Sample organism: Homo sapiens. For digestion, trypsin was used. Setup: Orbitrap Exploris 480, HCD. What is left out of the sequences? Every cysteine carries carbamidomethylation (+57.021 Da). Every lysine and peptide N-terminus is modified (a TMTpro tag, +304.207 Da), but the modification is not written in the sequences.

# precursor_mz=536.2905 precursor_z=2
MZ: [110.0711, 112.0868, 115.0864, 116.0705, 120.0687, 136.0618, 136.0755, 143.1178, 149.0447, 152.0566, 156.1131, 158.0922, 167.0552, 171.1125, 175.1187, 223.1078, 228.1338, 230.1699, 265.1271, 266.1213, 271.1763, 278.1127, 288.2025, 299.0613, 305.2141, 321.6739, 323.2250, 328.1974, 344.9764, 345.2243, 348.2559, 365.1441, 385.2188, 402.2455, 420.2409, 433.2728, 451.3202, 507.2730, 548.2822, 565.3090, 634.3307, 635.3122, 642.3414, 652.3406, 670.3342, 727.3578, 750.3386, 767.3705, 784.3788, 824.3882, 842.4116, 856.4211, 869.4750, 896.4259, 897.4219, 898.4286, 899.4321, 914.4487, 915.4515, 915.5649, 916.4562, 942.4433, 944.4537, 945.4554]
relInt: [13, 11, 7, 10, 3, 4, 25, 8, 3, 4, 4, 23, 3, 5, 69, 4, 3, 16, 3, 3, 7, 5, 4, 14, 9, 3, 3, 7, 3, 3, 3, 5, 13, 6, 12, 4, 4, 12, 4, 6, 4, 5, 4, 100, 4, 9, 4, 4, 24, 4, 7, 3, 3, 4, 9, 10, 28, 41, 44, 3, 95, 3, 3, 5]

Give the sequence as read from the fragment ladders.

Precursor neutral mass is 1070.566 Da (m/z 536.2905, charge state 2+).

y series, C-terminal end first, starting from the mass of water plus a proton (19.018):
y1 175.1187: +156.1009 = R
y2 288.2025: +113.0838 = L/I
y3 345.2243: +57.0218 = G
y4 402.2455: +57.0212 = G
y5 565.3090: +163.0635 = Y
y6 652.3406: +87.0316 = S
Difference between MH+ and the last y ion: 419.23 = D with the terminal +304.21

Starting from a proton (1.007), the b series reads from the N-terminus:
b1 420.2409: +419.2336 = D with the terminal +304.21
b2 507.2730: +87.0321 = S
b3 670.3342: +163.0612 = Y
b4 727.3578: +57.0236 = G
b5 784.3788: +57.0210 = G
Last b ion to MH+ minus water: 269.18 = possibly L/I + R (order not shown)

The peptide in the match is DSYGGLR, at 1070.568 Da by calculation. The masses do not tell L from I, so that choice is not read from the ladders.

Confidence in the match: 0.99
Assignments:
y6	652.3406
y1	175.1187
imm. Y	136.0755
b5	784.3788
y1-NH3	158.0922
y4-NH3	385.2188
b1	420.2409
b2	507.2730
imm. R-NH3	112.0868
cleaved tag	305.2141
b4	727.3578
internal-GL-CO	143.1178
y2-NH3	271.1763
y3-NH3	328.1974
y4	402.2455
y5	565.3090
internal-YGG	278.1127
y6-NH3	635.3122
internal-SYGG	365.1441
internal-GL	171.1125
y5-NH3	548.2822
a3	642.3414
y2	288.2025
y6-H2O	634.3307
b3	670.3342
internal-GGL	228.1338
y3	345.2243